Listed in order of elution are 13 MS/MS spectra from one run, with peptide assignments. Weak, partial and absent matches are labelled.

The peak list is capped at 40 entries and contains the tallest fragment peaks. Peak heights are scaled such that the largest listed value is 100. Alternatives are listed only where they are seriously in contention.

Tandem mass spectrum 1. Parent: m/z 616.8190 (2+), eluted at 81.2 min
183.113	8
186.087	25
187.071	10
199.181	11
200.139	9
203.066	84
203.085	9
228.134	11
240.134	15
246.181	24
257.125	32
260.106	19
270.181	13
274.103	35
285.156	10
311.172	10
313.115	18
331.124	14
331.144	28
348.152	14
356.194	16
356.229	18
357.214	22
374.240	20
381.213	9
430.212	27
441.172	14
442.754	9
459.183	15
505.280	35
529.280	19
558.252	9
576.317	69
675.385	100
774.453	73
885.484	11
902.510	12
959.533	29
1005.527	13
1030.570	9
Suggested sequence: SDAGQVVAMQVK
ID confidence: 99%
Alternatives: none
Ion assignments:
int GQ: 186.087
int DA: 187.071
int QV-CO: 200.139
b2: 203.066
int AM: 203.085
int QV: 228.134
y2: 246.181
int AGQ: 257.125
int MQ: 260.106
int VVA: 270.181
b3: 274.103
int GQV: 285.156
b4-H2O: 313.115
b4: 331.124
int AMQ: 331.144
int AGQV: 356.194
y3-H2O: 356.229
y3-NH3: 357.214
y3: 374.240
int VAMQ: 430.212
b5-H2O: 441.172
b5: 459.183
y4: 505.280
b6: 558.252
y5: 576.317
y6: 675.385
y7: 774.453
y8-NH3: 885.484
y8: 902.510
y9: 959.533
y10: 1030.570

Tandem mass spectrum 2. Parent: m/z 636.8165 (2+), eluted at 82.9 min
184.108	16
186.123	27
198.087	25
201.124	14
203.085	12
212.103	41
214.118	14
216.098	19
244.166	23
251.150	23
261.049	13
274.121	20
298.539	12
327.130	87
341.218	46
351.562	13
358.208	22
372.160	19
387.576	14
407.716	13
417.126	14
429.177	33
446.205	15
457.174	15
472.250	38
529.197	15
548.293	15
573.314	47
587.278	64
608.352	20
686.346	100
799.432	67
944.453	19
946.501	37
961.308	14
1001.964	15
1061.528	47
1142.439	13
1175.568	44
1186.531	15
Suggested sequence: PNDFLVDNGGPK
ID confidence: 99%
Alternatives: none
Ion assignments:
a2: 184.108
b2: 212.103
y2: 244.166
b3: 327.130
y4: 358.208
b4-NH3: 457.174
y5: 472.250
b5: 587.278
b6: 686.346
y8: 799.432
y9: 946.501
y10: 1061.528
y11: 1175.568

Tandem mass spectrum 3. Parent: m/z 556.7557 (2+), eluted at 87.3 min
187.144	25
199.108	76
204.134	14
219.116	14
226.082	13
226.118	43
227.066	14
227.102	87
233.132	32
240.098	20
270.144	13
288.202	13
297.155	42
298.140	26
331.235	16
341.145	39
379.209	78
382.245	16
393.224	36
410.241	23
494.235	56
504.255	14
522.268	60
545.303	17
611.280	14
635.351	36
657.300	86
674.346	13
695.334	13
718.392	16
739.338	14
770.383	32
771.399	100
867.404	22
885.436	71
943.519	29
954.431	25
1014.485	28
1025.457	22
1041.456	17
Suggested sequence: ASSD(-h2o)LYDFGR
ID confidence: 85%
Alternatives: none
Ion assignments:
int SD(-h2o)L: 298.140
y3: 379.209
y4: 494.235
y5: 657.300
y6: 770.383
y7: 867.404
y8: 954.431
y9: 1041.456

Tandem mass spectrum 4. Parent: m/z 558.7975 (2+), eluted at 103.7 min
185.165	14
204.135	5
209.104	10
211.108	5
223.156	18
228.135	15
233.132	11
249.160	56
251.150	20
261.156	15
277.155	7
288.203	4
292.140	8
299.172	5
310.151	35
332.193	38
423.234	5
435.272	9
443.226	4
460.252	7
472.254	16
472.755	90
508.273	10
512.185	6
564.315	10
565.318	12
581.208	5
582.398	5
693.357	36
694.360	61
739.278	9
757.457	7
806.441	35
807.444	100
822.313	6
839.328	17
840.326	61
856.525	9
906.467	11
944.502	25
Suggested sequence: TAHLEEFLR at M+1
ID confidence: 99%
Alternatives: none
Ion assignments:
y2: 288.203
b3-H2O: 292.140
b3: 310.151
b4: 423.234
y3: 435.272
y7 2+: 472.254
y7 2+ 13C: 472.755
y4: 564.315
y4 13C: 565.318
y5: 693.357
y5 13C: 694.360
y6: 806.441
y6 13C: 807.444

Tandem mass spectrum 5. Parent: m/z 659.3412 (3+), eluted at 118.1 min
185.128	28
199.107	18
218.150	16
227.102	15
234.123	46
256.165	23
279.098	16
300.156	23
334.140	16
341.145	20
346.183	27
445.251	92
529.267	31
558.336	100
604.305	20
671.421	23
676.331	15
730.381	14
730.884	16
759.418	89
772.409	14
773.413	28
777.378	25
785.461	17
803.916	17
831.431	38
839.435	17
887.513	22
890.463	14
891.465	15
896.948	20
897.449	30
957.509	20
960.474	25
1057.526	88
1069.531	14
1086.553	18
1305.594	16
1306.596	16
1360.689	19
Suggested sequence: KFN(deam)GEVTIEGDNLIVNGR
ID confidence: 90%
Alternatives: none
Ion assignments:
int IEG: 300.156
y3: 346.183
y4: 445.251
y5: 558.336
y6: 671.421
b6: 676.331
b7: 777.378
y7: 785.461
b8: 890.463
b8 13C: 891.465
y9: 957.509
y10-NH3: 1069.531
y10: 1086.553
b12: 1305.594
b12 13C: 1306.596

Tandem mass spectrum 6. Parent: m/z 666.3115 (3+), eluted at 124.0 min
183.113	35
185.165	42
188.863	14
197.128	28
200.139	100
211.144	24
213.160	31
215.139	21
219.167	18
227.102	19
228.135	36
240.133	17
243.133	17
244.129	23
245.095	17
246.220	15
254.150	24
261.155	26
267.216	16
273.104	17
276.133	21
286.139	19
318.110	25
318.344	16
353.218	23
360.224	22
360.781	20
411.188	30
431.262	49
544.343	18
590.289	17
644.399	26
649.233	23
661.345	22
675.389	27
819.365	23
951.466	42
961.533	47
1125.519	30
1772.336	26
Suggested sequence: NIFQSDNPEEM(ox)MLAVNK at M+1
ID confidence: 95%
Alternatives: none
Ion assignments:
a2: 200.139
b2: 228.135
y2-NH3: 244.129
y2: 261.155
y3: 360.224
y4: 431.262
y5: 544.343
b5: 590.289
y6: 675.389
b7: 819.365
y8: 951.466

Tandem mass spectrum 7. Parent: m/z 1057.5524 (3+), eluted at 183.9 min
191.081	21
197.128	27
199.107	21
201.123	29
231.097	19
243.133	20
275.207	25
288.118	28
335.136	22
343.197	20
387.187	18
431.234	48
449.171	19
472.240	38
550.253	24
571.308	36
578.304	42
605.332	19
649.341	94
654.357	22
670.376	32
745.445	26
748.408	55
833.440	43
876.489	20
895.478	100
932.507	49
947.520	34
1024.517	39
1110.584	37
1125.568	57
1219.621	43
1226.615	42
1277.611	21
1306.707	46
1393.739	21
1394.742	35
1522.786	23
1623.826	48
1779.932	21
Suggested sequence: DLKDVVYVTADVAGVTESPVYAMLELDKK at M+2
ID confidence: 99%
Alternatives: none
Ion assignments:
int PV: 197.128
a2: 201.123
int TE: 231.097
int LE: 243.133
y2: 275.207
int TAD: 288.118
int KDV: 343.197
int VTAD: 387.187
b4: 472.240
b5: 571.308
y10 2+: 605.332
b6: 670.376
y6: 745.445
b7: 833.440
y7: 876.489
b8: 932.507
y8: 947.520
y19-NH3 2+: 1024.517
y9: 1110.584
b11: 1219.621
y11: 1306.707
y12: 1393.739
y12 13C: 1394.742
y13: 1522.786
y14: 1623.826
y16: 1779.932

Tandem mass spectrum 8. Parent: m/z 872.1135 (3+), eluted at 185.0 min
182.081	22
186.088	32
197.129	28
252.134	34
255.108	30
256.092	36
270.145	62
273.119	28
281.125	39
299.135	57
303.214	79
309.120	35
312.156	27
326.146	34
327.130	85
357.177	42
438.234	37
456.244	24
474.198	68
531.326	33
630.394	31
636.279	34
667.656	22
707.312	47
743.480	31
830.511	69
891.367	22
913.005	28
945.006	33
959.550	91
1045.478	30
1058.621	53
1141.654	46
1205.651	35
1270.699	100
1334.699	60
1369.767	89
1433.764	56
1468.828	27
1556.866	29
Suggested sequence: QGSAFYAPATSVVEM(ox)VESIVLDRK at M+1
ID confidence: 99%
Alternatives: none
Ion assignments:
b2: 186.088
int PAT-H2O: 252.134
b3-H2O: 255.108
b3-NH3: 256.092
int PAT: 270.145
b3: 273.119
y2: 303.214
b4-H2O: 326.146
b4-NH3: 327.130
int PATS: 357.177
int PATSV: 456.244
b5-NH3: 474.198
y4: 531.326
y5: 630.394
b6-H2O: 636.279
b7-H2O: 707.312
y6: 743.480
y7: 830.511
y17-CH4SO 2+: 913.005
y17 2+: 945.006
y8: 959.550
y9: 1058.621
y10-CH4SO: 1141.654
y10: 1205.651
y11-CH4SO: 1270.699
y11: 1334.699
y12-CH4SO: 1369.767
y12: 1433.764
y13-CH4SO: 1468.828

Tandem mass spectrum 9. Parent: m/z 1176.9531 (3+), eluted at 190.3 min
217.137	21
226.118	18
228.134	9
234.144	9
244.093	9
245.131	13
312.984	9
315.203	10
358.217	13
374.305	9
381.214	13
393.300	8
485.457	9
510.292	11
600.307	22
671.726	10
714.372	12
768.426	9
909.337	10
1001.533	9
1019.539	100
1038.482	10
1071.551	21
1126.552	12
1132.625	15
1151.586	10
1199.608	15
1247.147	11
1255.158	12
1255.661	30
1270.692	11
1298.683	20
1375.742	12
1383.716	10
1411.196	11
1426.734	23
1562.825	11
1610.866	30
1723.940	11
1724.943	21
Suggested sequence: LMLEAERVEQVQLAINEWDKLPGILEEFSK at M+1
ID confidence: 90%
Alternatives: none
Ion assignments:
a2: 217.137
int QV: 228.134
y2: 234.144
int NE: 244.093
b2: 245.131
b3: 358.217
y3: 381.214
int PGILE: 510.292
b10 2+: 600.307
y9-H2O: 1001.533
y9: 1019.539
b9: 1071.551
y10: 1132.625
b10: 1199.608
b21 2+: 1255.158
b21 2+ 13C: 1255.661
b11: 1298.683
y12: 1375.742
b12: 1426.734
b14: 1610.866
b15: 1723.940
b15 13C: 1724.943

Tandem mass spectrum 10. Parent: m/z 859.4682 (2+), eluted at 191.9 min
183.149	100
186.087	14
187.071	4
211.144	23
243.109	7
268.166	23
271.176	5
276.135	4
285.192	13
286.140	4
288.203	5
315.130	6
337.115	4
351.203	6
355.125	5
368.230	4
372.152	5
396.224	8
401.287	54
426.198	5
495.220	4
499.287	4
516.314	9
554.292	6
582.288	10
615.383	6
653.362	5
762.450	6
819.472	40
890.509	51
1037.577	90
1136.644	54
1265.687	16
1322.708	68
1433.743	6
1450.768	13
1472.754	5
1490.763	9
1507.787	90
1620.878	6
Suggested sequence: PIGQGEVFAGFVDLIR
ID confidence: 99%
Alternatives: none
Ion assignments:
a2: 183.149
int GQ: 186.087
int GE: 187.071
b2: 211.144
int GQG: 243.109
b3: 268.166
y2-NH3: 271.176
int FAG: 276.135
int GEV: 286.140
y2: 288.203
int QGE: 315.130
a4: 368.230
int GQGE: 372.152
b4: 396.224
y3: 401.287
y4-NH3: 499.287
y4: 516.314
a6: 554.292
b6: 582.288
y5: 615.383
y6: 762.450
y7: 819.472
y8: 890.509
y9: 1037.577
y10: 1136.644
y11: 1265.687
y12: 1322.708
y13-NH3: 1433.743
y13: 1450.768
y14-NH3: 1490.763
y14: 1507.787
y15: 1620.878

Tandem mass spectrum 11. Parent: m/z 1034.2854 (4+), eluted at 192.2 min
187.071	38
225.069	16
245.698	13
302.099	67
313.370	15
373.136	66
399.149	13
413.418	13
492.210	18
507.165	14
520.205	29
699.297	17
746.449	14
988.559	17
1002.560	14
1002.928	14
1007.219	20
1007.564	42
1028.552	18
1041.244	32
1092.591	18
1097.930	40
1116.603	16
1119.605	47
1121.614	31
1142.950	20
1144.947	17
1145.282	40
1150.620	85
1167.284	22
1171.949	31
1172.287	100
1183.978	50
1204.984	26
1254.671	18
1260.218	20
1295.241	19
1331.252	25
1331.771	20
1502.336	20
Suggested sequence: DADAFVSAGNTGAM(ox)MAASLFVLGRIPGVLRPTIYAYFPR at M+2
ID confidence: 30%
Alternatives: DADAFVSAGNTGAMM(ox)AASLFVLGRIPGVLRPTIYAYFPR at M+2 (confidence 30%)
Ion assignments (top candidate):
b2: 187.071
b3: 302.099
b4: 373.136
a5: 492.210
b5: 520.205
y17 2+: 988.559
y28 3+: 1028.552
y32 3+: 1142.950
y33 3+: 1171.949
y33 3+ 13C: 1172.287
y34 3+: 1204.984
y23-NH3 2+: 1295.241

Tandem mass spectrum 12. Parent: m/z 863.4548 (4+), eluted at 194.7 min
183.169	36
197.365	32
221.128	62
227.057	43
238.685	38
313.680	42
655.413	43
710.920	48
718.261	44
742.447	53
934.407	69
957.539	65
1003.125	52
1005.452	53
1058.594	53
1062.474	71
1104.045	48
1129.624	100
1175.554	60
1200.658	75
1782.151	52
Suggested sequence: TFQAEDEIAGILTSIGAAYGGALAATNTSGPGLALK at M+1
ID confidence: 90%
Alternatives: none
Ion assignments:
a2: 221.128
y7: 655.413
y8: 742.447
b8: 934.407
y10: 957.539
b9: 1005.452
y11: 1058.594
b10: 1062.474
y12: 1129.624
b11: 1175.554
y13: 1200.658

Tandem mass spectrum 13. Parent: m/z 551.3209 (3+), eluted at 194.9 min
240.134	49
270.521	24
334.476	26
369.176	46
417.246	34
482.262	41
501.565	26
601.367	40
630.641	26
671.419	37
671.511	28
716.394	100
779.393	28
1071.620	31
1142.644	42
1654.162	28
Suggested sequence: GLGLPAAELLDAILER at M+1
ID confidence: 90%
Alternatives: none
Ion assignments:
int PAA: 240.134
int PAAE: 369.176
y3: 417.246
int PAAEL: 482.262
y5: 601.367
y6: 716.394
y10: 1142.644

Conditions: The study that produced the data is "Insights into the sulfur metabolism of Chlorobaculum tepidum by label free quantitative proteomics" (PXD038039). The specimen is from Chlorobaculum tepidum TLS. Conditions of this sample: material: whole cell lysate; time: 40 hours post incubation. The protease here was trypsin. Spectra were acquired by HCD fragmentation.